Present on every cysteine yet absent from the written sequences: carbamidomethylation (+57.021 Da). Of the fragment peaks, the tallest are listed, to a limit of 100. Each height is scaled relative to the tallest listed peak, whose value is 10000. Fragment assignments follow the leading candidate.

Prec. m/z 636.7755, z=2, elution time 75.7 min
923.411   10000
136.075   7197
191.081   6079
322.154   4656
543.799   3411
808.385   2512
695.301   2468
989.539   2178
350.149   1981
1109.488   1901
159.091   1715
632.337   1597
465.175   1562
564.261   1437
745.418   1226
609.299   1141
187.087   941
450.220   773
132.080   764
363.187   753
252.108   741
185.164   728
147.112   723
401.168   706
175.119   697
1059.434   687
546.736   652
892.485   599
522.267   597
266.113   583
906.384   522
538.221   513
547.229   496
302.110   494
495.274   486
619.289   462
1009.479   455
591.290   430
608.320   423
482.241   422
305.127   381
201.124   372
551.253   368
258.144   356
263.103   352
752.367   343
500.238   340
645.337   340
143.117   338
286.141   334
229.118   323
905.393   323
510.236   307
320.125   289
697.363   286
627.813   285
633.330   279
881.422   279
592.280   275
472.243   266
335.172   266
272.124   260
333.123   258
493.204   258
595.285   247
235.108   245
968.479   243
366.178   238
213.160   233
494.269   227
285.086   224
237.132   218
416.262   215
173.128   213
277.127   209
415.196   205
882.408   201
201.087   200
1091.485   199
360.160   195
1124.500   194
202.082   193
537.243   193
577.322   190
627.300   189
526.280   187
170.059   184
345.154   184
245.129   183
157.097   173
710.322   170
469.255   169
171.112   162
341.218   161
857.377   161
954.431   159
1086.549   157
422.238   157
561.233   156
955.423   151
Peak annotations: {"923.41": "y8+", "136.08": "immonium Y", "322.15": "a2+", "808.39": "y7+", "695.30": "y6+", "350.15": "b2+", "1109.49": "y9+", "159.09": "immonium W", "465.18": "b3+", "564.26": "y5+", "450.22": "y4+", "363.19": "y3+", "147.11": "y1+", "546.74": "y9-NH3++", "906.38": "y8-NH3+", "547.23": "y5-NH3+", "302.11": "internal WD", "201.12": "internal DL-CO", "258.14": "y2-H2O+", "229.12": "internal DL", "905.39": "y8-H2O+", "333.12": "internal MNS", "415.20": "internal WDL", "1091.49": "y9-H2O+", "360.16": "internal DLM", "202.08": "internal NS", "245.13": "internal LM"}
Candidate peptides:
* YWDLMNSSEK [90%]
Mods: none; Theoretical neutral mass: 1271.5492 Da; Precursor mass error: -10.0 ppm; Share of listed intensity explained: 53%; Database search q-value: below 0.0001; Observed mass: 1271.536 Da; Order not shown by the fragments: S8-E9
Another precursor seems to contribute: EGPPFISEAAVR, charge 2, m/z 636.83; its peaks: y1+ 175.12, y4+ 416.26, y6+ 632.34, y7+ 745.42, y8+ 892.49, y9+ 989.54

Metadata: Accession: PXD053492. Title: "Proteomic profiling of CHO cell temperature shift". The sample was sourced from Cricetulus griseus. Conditions of this sample: strain: CHO-K1 (monoclonal antibody producing); material: cells; medium: SFM-II; treatment: temperature shift to 31 °C. Protein cleavage by trypsin. Spectra were recorded on Orbitrap Eclipse using HCD fragmentation.